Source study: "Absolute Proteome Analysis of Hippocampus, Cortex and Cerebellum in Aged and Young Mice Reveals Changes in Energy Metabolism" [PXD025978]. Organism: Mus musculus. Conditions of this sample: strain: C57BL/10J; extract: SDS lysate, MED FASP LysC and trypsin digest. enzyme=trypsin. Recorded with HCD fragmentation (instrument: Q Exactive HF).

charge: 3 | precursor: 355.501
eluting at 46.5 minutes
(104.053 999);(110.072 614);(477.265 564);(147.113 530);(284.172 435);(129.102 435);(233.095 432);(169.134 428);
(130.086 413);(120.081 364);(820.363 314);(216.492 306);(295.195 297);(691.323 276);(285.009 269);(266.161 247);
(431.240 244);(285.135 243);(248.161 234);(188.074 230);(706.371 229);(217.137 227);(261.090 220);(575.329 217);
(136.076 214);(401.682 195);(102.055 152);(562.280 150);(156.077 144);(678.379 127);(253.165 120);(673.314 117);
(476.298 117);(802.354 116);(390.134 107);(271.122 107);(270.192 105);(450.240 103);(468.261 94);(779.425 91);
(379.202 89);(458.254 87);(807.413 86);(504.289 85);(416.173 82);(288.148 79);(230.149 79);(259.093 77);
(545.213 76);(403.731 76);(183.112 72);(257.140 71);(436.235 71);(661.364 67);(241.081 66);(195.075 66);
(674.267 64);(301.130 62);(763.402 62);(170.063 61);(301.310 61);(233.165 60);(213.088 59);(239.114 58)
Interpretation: IMEEMFHK (confidence 0.99)
Molecular formula: C47H73N11O13S2
From protein: Voltage-dependent calcium channel subunit alpha-2/delta-3 (Cacna2d3, Q9Z1L5)
Taxon: Mus musculus
Order not shown by the fragments: I1-M2
Peak assignments:
* 147.113 = y(1)
* 284.172 = y(2)
* 431.240 = y(3)
* 562.280 = y(4)
* 691.323 = y(5)
* 820.363 = y(6)
* 129.102 = y(1)-H2O
* 130.086 = y(1)-NH3
* 266.161 = y(2)-H2O
* 673.314 = y(5)-H2O
* 802.354 = y(6)-H2O
* 401.682 = y(6)-H2O²⁺
* 217.137 = a(2)
* 390.134 = MEE internal
* 416.173 = MFH internal
* 102.055 = imm(E)
* 104.053 = imm(M)
* 110.072 = imm(H)
* 120.081 = imm(F)